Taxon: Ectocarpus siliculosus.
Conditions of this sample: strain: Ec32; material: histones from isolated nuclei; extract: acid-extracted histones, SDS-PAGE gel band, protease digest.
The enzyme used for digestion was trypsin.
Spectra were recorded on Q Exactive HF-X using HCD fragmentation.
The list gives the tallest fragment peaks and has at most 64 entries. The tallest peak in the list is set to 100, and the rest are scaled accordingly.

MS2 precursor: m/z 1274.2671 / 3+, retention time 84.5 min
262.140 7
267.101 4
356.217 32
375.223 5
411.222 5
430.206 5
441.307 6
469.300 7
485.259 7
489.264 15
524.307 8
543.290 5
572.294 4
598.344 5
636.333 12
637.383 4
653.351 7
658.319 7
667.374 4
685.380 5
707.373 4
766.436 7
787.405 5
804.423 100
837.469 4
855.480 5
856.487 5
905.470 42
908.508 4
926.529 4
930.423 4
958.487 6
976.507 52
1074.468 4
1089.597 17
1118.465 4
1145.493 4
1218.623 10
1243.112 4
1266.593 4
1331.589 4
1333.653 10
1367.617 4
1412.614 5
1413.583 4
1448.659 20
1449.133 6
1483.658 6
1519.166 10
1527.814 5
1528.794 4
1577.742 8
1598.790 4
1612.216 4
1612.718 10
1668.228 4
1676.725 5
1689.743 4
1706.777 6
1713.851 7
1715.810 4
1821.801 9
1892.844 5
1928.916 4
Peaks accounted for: y2 +DK (262.140), y3 +I (375.223), y4 +N (489.264), y5 +F (636.333), y6 +A (707.373), y7 +P (804.423), y8 +T (905.470), y9 +A (976.507), y10 +I (1089.597), y11 +E (1218.623), y12 +D (1333.653), y14 +ED (1577.742), y15 +E (1706.777), y16 +D (1821.801), y17 +A (1892.844), y26++ (1412.614), y28++ +AA (1483.658), y29++ +A (1519.166), y31++ +SV (1612.216), y32++ +E (1676.725), b3 +LEL (356.217), b4 +I (469.300), b5 +E (598.344), b6 +S (685.380), b8 +VA (855.480), b9 +A (926.529), b17 (1713.851), b19 +SQ (1928.916), y7-NH3 (787.405), y9-H2O (958.487), y12-H2O++ (658.319), y15-NH3 (1689.743), y32-NH3++ (1668.228), b6-H2O (667.374), b7-H2O (766.436), b8-H2O (837.469), b9-H2O (908.508), a4 (441.307), internal PAFN (430.206), internal ELIE (485.259), internal PAFNI (543.290), b8 isotope (856.487), y31++ isotope (1612.718)
Call: LELIESVAAATEKGDADSQADEEDDEIATPAFNIDK
ID confidence: almost certain, 99%
Elemental formula: C161H254N40O67 | Calculated monoisotopic mass: 3819.7698 Da | Error: +2.5 ppm | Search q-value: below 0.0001 | Protein match: Uncharacterized protein (Esi_0159_0052, D7FLE8) | Species: Ectocarpus siliculosus | Precursor neutral mass: 3819.779 Da | Order not shown by the fragments: L1-L3, T11-D17, S18-Q19, E23-D24, D35-K36